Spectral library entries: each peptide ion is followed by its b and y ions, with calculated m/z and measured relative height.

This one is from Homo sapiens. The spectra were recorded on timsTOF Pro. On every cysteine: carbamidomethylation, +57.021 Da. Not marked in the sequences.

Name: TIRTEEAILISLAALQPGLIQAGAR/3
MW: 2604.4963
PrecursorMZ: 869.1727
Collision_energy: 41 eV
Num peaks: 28
303.178 551 y3
441.761 523 y9²⁺
457.751 635 b8²⁺
502.273 229 y5
505.791 476 y10²⁺
562.333 406 y11²⁺
570.835 434 b10²⁺
614.351 565 b11²⁺
615.357 378 y6
633.370 42 y13²⁺
670.893 313 b12²⁺
689.912 42 y14²⁺
706.411 336 b13²⁺
728.441 471 y7
730.373 495 b6
733.428 355 y15²⁺
741.930 388 b14²⁺
801.410 303 b7
882.516 999 y9
914.494 252 b8
1010.574 355 y10
1027.578 224 b9
1123.658 243 y11
1194.695 182 y12
1227.694 42 b11
1265.732 247 y13
1482.853 149 b14
1595.937 126 b15

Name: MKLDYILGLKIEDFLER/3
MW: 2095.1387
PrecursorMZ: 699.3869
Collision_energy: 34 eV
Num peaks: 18
260.143 990 b2
488.254 495 b4
564.314 663 y4
651.317 212 b5
666.880 760 y11²⁺
679.341 416 y5
723.422 840 y12²⁺
764.401 681 b6
804.953 557 y13²⁺
808.384 495 y6
862.467 716 y14²⁺
877.485 813 b7
919.009 716 y15²⁺
921.468 849 y7
934.507 274 b8
983.056 999 y16²⁺
1047.591 221 b9
1049.563 619 y8

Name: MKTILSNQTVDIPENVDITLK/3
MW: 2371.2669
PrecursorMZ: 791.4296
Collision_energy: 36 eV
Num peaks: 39
260.143 72 b2
361.190 98 b3
361.245 164 y3
458.750 62 b8²⁺
466.258 103 y8²⁺
474.274 64 b4
474.329 80 y4
509.273 110 b9²⁺
514.785 999 y9²⁺
558.808 109 b10²⁺
571.327 163 y10²⁺
587.359 237 b5
589.356 203 y5
616.321 436 b11²⁺
672.863 111 b12²⁺
674.391 113 b6
688.424 278 y6
785.911 13 b14²⁺
788.433 87 b7
802.467 329 y7
842.932 115 b15²⁺
892.467 94 b16²⁺
893.465 93 y16²⁺
916.492 72 b8
931.509 165 y8
949.980 115 b17²⁺
950.007 117 y17²⁺
1006.522 75 b18²⁺
1006.549 57 y18²⁺
1017.540 91 b9
1028.562 717 y9
1116.608 95 b10
1121.120 90 y20²⁺
1141.646 94 y10
1231.635 177 b11
1256.673 163 y11
1344.719 81 b12
1355.742 50 y12
1456.789 66 y13

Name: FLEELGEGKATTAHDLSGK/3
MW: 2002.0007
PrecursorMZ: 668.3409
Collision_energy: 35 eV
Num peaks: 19
261.160 655 b2
390.202 778 b3
404.250 524 y4
519.277 254 y5
593.315 770 y12²⁺
632.329 467 b5
686.347 999 y14²⁺
727.373 557 y7
742.873 811 b14²⁺
742.889 540 y15²⁺
807.410 884 y16²⁺
828.421 565 y8
871.931 704 y17²⁺
928.473 639 y18²⁺
928.955 672 b18²⁺
929.469 516 y9
1000.506 410 y10
1185.622 442 y12
1371.686 360 y14

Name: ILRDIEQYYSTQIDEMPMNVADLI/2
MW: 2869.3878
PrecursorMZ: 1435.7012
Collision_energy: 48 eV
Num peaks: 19
383.277 336 b3
431.250 222 y4
498.303 247 b4
530.318 133 y5
611.388 101 b5
644.361 339 y6
740.430 200 b6
868.489 216 b7
872.455 999 y8
1003.495 206 y9
1031.552 314 b8
1132.538 254 y10
1194.615 339 b9
1247.565 162 y11
1281.647 82 b10
1382.695 143 b11
1488.707 165 y13
1623.838 111 b13
1676.787 155 y15

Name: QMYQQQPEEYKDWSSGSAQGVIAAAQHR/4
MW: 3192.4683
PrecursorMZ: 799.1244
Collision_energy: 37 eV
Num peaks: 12
440.236 618 y3
511.274 736 y4
525.794 999 y10²⁺
582.311 563 y5
653.348 454 y6
676.855 963 y14²⁺
766.432 518 y7
807.345 454 b6
865.500 82 y8
922.522 327 y9
1194.072 872 y22²⁺
1214.529 500 b21²⁺

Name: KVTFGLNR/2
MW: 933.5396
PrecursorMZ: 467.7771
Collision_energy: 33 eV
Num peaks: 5
402.246 519 y3
459.267 723 y4
606.336 999 y5
707.383 967 y6
806.452 913 y7

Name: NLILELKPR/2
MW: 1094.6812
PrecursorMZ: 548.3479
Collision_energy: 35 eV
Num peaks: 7
341.218 385 b3
400.267 661 y3
454.302 779 b4
513.351 645 y4
642.393 779 y5
755.477 999 y6
868.561 677 y7

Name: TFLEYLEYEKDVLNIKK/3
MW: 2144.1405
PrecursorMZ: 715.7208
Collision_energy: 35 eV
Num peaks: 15
275.208 427 y2
479.308 432 y8²⁺
502.335 485 y4
615.419 509 y5
625.361 655 y10²⁺
654.313 373 b5
714.487 437 y6
827.956 650 y13²⁺
829.514 373 y7
892.477 437 y14²⁺
949.019 999 y15²⁺
957.609 271 y8
1086.652 393 y9
1249.715 116 y10
1378.758 204 y11

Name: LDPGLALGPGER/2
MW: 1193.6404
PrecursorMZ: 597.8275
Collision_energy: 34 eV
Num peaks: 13
229.118 380 b2
383.193 367 b4
458.236 476 y4
496.277 584 b5
515.257 999 y5
567.314 326 b6
628.341 727 y6
680.398 279 b7
699.378 727 y7
737.419 768 b8
812.462 68 y8
869.484 870 y9
966.537 340 y10

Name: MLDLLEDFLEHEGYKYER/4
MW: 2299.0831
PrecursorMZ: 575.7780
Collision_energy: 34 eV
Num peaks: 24
304.162 429 y2
360.159 798 b3
467.225 334 y3
472.727 300 y7²⁺
473.243 210 b4
541.257 999 y8²⁺
586.327 317 b5
595.320 420 y4
605.778 618 y9²⁺
662.320 377 y10²⁺
715.370 321 b6
735.854 403 y11²⁺
743.350 39 b12²⁺
758.383 249 y5
793.368 467 y12²⁺
815.405 493 y6
857.889 596 y13²⁺
914.431 699 y14²⁺
944.447 742 y7
970.973 339 y15²⁺
1028.487 480 y16²⁺
1081.506 287 y8
1210.549 343 y9
1323.633 536 y10

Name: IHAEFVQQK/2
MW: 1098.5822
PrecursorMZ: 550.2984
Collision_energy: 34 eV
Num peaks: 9
251.150 420 b2
322.187 681 b3
451.230 725 b4
502.298 395 y4
598.298 999 b5
649.367 528 y5
697.367 503 b6
778.409 433 y6
849.446 617 y7

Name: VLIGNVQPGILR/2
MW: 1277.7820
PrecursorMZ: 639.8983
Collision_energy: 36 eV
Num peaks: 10
326.244 507 b3
383.265 432 b4
555.361 626 y5
683.420 999 y6
724.435 842 b7
782.488 515 y7
896.531 544 y8
953.553 649 y9
991.594 320 b10
1066.637 97 y10